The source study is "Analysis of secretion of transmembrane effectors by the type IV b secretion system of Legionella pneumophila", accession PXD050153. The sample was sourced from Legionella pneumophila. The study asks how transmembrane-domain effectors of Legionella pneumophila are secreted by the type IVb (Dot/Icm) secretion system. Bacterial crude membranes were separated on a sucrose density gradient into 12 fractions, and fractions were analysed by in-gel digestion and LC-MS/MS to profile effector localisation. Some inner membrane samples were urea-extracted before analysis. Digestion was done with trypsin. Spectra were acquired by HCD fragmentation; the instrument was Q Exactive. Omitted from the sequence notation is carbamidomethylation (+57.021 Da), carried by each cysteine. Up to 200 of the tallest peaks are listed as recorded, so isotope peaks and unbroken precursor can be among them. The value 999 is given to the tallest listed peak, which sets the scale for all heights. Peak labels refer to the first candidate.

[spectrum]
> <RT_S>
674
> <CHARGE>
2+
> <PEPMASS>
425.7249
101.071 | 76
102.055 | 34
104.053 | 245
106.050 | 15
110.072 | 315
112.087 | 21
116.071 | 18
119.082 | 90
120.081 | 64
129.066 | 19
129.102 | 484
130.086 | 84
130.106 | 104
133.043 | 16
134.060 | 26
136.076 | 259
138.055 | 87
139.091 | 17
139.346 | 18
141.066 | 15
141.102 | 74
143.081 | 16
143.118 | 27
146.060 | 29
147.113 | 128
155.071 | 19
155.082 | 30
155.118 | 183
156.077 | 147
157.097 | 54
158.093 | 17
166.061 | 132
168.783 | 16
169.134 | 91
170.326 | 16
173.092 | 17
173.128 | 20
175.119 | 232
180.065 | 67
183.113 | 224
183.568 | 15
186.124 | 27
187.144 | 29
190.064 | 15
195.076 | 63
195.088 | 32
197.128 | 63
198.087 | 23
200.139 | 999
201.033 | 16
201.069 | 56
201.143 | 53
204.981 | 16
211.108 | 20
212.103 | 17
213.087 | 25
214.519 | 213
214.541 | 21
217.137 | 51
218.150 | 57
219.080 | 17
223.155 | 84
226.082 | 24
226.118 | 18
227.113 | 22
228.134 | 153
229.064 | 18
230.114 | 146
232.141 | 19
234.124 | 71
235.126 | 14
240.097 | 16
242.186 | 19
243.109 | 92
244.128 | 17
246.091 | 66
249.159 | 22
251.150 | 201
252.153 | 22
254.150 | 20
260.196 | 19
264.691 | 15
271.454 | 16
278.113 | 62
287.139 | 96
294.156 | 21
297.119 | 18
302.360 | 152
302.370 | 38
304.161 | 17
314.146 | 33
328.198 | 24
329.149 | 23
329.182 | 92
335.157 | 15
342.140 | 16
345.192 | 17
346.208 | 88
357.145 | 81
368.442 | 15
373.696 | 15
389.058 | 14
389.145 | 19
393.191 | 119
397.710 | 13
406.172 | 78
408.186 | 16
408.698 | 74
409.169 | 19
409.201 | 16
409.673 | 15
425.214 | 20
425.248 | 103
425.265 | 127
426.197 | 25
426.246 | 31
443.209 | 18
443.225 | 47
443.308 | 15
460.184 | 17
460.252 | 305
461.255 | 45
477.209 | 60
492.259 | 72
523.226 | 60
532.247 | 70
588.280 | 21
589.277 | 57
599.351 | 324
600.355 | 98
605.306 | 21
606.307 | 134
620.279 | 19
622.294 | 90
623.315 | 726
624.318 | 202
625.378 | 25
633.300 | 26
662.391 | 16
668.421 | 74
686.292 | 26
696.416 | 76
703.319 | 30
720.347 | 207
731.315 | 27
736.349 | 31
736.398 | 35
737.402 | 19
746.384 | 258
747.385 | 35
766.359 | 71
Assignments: y1 +K 147.113; y2 +A 218.150; y3 +Q 346.208; y4 +N 460.252; y5 +Y 623.315; y6 +L 736.398; b2 +NL 228.134; b5 +YNQ 633.300; y1-H2O 129.102; y1-NH3 130.086; y3-H2O 328.198; y3-NH3 329.182; y4-NH3 443.225; b2-NH3 211.108; a2 200.139; a5 605.306; int NQA 314.146; int YNQ 406.172; int YNQA 477.209; Q immonium 101.071; Y immonium 136.076; y1-H2O 13C 130.106; a2 13C 201.143; y4 13C 461.255; y5 13C 624.318; y6 13C 737.402
Likeliest peptide: NLYNQAK
Confidence in the match: secure, 99%
Could also be: none found
Modified residues: none
Molecular formula: C37H59N11O12
Monoisotopic mass: 849.4345 Da
Precursor mass error: +0.9 ppm
Cleavages seen: 6 of 6
Residues the ladder does not order: none